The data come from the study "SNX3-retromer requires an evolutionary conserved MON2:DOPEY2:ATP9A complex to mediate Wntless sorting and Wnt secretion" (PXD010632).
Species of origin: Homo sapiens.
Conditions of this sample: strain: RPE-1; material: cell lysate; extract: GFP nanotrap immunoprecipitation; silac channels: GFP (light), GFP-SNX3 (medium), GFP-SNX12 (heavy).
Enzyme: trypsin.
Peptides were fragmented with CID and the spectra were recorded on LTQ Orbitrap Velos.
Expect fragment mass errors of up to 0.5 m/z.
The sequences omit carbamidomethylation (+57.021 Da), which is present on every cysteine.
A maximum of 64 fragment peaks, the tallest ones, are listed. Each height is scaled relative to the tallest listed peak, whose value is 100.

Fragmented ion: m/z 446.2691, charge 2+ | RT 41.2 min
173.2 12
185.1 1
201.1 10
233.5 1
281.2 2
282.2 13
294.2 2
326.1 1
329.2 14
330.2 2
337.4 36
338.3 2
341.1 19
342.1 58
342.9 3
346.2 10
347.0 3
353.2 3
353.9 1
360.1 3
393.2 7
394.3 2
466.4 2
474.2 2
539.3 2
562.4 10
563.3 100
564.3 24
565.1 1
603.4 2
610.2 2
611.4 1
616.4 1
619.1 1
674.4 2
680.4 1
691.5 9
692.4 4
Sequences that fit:
1. SLQPLAPR[+10.0083] (confidence 0.99)
PTMs: a heavy SILAC label on R8; Molecular formula: C33[13C]6H68N8[15N]4O11; Precursor mass error: +2.6 ppm; Share of listed intensity explained: 55%; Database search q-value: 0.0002; Protein match: Major vault protein (MVP, Q14764); Organism: Homo sapiens; Measured neutral mass: 890.524 Da; Order not fixed by the main ion series: S1-L2
Assigned peaks: a_2 at 173.2, y_1 at 185.1, b_2 at 201.1, y_2 at 282.2, b_3 at 329.2, y_6^2 at 346.2, y_3 at 353.2, y_4 at 466.4, y_5 at 563.3, y_5 M+1 at 564.3, y_6-NH3 at 674.4, y_6 at 691.5, y_6 M+1 at 692.4